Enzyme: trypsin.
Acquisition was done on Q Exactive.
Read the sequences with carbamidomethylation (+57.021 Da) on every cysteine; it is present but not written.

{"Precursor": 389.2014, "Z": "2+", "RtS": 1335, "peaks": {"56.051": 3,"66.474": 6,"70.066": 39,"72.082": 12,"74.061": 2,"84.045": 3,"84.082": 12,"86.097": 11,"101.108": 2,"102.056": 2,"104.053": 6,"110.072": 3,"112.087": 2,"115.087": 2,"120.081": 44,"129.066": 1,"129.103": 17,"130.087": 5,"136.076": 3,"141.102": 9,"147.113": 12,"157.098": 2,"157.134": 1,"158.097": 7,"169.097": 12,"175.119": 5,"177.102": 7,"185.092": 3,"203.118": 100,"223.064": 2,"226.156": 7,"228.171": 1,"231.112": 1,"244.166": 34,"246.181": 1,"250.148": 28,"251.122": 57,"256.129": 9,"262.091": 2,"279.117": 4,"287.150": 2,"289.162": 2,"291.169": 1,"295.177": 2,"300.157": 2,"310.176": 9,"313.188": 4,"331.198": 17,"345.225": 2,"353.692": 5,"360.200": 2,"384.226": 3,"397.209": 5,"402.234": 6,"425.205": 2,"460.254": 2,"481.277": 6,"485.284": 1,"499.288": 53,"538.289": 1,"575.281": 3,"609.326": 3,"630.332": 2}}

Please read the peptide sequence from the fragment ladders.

The neutral mass calculated from the precursor m/z 389.2014 and charge 2+ is 776.388 Da.

y series, read from the C-terminus, beginning at water plus a proton (19.018):
y1 147.113: +128.095 = K
y2 244.166: +97.053 = P
y3 331.198: +87.032 = S
y4 402.234: +71.036 = A
y5 499.288: +97.054 = P
y6 630.332: +131.044 = M
Delta mass, final y ion to intact peptide (MH+): 147.06 = F

The peptide in the match is FMPASPK, at 776.389 Da by calculation.

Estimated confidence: almost certain, 99%
Peak assignments:
ion	m/z
P immonium	70.066
K-NH3 immonium	84.082
K immonium	101.108
M immonium	104.053
F immonium	120.081
y1-H2O	129.103
y1-NH3	130.087
internal PA-CO	141.102
y1	147.113
internal SP-CO	157.098
internal PA	169.097
internal SP	185.092
y2-H2O	226.156
y2	244.166
y5^2	250.148
a2	251.122
internal PAS	256.129
b2	279.117
y3-H2O	313.188
y3	331.198
y4-H2O	384.226
y4	402.234
y5-H2O	481.277
y5	499.288
y6	630.332